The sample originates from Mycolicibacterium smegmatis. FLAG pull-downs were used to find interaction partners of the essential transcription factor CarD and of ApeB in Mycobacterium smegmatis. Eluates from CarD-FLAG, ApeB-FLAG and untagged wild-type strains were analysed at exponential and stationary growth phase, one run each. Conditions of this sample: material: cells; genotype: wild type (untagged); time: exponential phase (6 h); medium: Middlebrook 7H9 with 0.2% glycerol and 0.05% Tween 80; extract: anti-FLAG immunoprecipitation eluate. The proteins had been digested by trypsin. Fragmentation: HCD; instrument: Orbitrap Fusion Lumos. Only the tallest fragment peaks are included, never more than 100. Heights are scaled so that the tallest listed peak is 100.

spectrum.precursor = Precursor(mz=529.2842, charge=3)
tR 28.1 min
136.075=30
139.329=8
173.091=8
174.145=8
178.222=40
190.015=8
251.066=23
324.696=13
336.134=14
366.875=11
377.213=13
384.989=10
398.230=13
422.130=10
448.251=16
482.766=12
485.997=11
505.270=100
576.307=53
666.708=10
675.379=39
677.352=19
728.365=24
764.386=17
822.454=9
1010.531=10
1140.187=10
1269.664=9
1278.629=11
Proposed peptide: YGVKQVFSTAGATTR (confidence 99%)
Theoretical neutral mass: 1584.8260 Da; Mass error: +3.0 ppm; Matched intensity: 56%; Bonds covered: 8 of 14
Assignments: imm. Y 136.075, internal-TA 173.091, y3 377.213, b4 448.251, y5 505.270, b5 576.307, b6 675.379, y7 677.352, y8 764.386, b7 822.454, b9 1010.531